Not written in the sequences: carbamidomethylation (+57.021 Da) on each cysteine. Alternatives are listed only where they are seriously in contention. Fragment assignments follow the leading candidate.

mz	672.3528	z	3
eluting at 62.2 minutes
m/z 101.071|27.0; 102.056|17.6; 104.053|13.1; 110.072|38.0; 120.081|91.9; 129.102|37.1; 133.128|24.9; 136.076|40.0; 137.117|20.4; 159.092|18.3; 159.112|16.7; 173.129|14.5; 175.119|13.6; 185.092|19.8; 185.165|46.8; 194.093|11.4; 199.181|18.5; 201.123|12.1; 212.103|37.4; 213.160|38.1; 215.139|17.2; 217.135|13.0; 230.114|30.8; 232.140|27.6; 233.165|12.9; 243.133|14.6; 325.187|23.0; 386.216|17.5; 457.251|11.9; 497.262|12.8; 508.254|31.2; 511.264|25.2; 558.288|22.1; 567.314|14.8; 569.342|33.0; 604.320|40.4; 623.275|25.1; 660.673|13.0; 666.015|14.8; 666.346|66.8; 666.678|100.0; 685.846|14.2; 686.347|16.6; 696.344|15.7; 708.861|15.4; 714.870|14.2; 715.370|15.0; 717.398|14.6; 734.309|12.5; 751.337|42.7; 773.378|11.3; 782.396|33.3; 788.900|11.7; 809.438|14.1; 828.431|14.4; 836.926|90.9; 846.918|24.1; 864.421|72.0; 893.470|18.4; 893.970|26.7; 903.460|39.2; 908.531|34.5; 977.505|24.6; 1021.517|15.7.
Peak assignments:
y1+: 175.12
y2+: 232.14
y4+: 508.25
y5+: 623.28
y6+: 751.34
y7+: 864.42
y8+: 977.51
y12++: 714.87
y14++: 836.93
y14+++: 558.29
y15++: 893.47
b2+: 230.11
y6-NH3+: 734.31
b2-H2O+: 212.10
b3-H2O+: 325.19
b9-NH3+: 1021.52
b9-NH3++: 511.26
b10-H2O++: 567.31
a1+: 101.07
precursor-H2O+++: 666.35
precursor-NH3+++: 666.68
internal-TL: 215.14
internal-PFKEGH: 696.34
immonium E: 102.06
immonium H: 110.07
immonium F: 120.08
y12++ iso1: 715.37
y15++ iso1: 893.97
Putative IDs:
  QTLPFKEGHILQDFEGR - 0.99
Mods: none
Theoretical neutral mass: 2014.0272 Da
Mass error: +4.6 ppm
Protein: Transforming growth factor-beta receptor-associated protein 1 (TGFBRAP1, Q8WUH2)
Location: 280-296
Organism: Homo sapiens
Precursor neutral mass: 2014.037 Da
Stretches of unproven order: Q1-T2, P4-F5, K6-H9, F14-E15

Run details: The biological source of the sample is Homo sapiens. Experimental condition: extract: whole proteome; method: triplex SILAC (light/medium/heavy), basic reversed-phase fractionation, Q Exactive; silac mix: light DMSO, medium lenalidomide 1 uM, heavy lenalidomide 10 uM; fraction: 09. The proteins underwent trypsin digestion. The spectra were recorded with HCD fragmentation.